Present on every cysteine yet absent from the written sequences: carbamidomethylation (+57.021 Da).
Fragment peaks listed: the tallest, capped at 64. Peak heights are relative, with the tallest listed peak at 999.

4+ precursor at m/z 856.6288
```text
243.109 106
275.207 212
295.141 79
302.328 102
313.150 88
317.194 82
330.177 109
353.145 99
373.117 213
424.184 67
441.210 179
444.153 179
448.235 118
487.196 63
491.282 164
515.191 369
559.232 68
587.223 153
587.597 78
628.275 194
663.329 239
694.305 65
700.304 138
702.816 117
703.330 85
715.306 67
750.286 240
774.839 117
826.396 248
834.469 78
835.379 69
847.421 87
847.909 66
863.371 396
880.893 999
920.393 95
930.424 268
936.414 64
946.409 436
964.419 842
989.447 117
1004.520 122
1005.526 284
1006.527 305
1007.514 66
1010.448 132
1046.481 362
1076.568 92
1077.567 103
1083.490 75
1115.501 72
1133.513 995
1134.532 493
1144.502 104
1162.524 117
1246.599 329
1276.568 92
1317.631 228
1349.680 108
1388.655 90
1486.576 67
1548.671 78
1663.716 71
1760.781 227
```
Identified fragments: 275.207: y2 +KK, 491.282: y4 +TD, 663.329: y6 +GD, 826.396: y7 +Y, 989.447: y8 +Y, 1046.481: y9 +G, 1133.513: y10 +S, 1246.599: y11 +I, 1317.631: y12 +A, 1388.655: y13 +A, 774.839: y14^2+ +C, 587.597: y16^3+ +PD, 930.424: y17^2+ +V, 1010.448: y18^2+ +C, 587.223: b5, 750.286: b6 +Y, 863.371: b7 +L, 964.419: b8 +T, 1162.524: b10 +PT, 1276.568: b11 +N, 702.816: b12^2+ +Q, 1663.716: b14 +CV, 1760.781: b15 +P, 880.893: b15^2+, 295.141: y5-17^2+, 1115.501: y10-18, 946.409: b8-18, 1144.502: b10-18, 694.305: b12-17^2+, 559.232: a5, 835.379: a7, 243.109: NQ internal, 313.150: PTN internal, 373.117: PDC internal, 441.210: PTNQ internal, 444.153: PDCA internal, 515.191: PDCAA internal, 628.275: PDCAAI internal, 700.304: PTNQCV internal
Best hit: CTSTHYLTPTNQCVPDCAAISGYYGDTDKK
Estimated confidence: near certain, 99%
Formula: C144H219N39O52S3 | Precursor error: +0.2 ppm | Bonds covered: 21 of 29 | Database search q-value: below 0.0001 | Precursor neutral mass: 3422.486 Da | Order taken from the database: C1-H5, P9-T10, G25-D26, T27-D28

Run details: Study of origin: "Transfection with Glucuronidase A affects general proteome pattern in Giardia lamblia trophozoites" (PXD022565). Biological source: Giardia duodenalis assemblage B. Experimental condition: strain: WBC6; material: trophozoites; genotype: wild type (untransfected); medium: modified TYI-S-33. Protease: trypsin. Mass spectrometer Q Exactive HF, fragmentation HCD.